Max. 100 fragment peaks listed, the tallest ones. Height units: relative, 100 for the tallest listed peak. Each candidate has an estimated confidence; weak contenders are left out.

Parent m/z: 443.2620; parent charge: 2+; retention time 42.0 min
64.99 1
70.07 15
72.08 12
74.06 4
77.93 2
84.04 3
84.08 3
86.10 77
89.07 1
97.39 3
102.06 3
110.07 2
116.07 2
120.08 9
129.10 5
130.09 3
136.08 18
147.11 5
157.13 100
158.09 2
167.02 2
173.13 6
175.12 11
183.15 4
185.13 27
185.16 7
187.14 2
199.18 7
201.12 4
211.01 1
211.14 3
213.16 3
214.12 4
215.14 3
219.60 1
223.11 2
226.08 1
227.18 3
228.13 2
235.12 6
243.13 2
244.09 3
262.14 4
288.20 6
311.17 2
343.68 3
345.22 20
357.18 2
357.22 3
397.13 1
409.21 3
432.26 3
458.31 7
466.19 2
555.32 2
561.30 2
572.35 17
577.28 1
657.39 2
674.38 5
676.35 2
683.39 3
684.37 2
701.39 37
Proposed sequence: AIENIGIR (secure, 99%)
Modifications: none; Formula: C38H68N12O12; Theoretical neutral mass: 884.5080 Da; Error: +1.7 ppm; Matched intensity: 65%; Bond coverage: 6 of 7; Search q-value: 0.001; Source protein: NADP-dependent oxidoreductase domain-containing protein (PLOB_00000505, A0ABN8MSU9); Species: Porites lobata; Measured neutral mass: 884.509 Da
Ions assigned: [(84.04, "Imm-E-H2O"), (86.10, "Imm-L/I"), (102.06, "Imm-E"), (157.13, "a2"), (158.09, "y1-NH3"), (175.12, "y1"), (185.13, "b2"), (215.14, "int. IE-CO"), (226.08, "int. EN-H2O"), (228.13, "int. NI"), (243.13, "int. IE"), (244.09, "int. EN"), (288.20, "y2"), (345.22, "y3"), (357.18, "int. IEN"), (458.31, "y4"), (555.32, "y5-NH3"), (572.35, "y5"), (683.39, "y6-H2O"), (701.39, "y6")]

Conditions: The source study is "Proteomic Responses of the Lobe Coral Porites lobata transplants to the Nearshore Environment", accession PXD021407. Sample origin: Porites lobata. Conditions of this sample: material: coral fragment; extract: host S9 post-mitochondrial protein fraction, tryptic digest. Proteins were proteolysed with trypsin. Tandem mass spectra were obtained on Q Exactive by means of HCD fragmentation.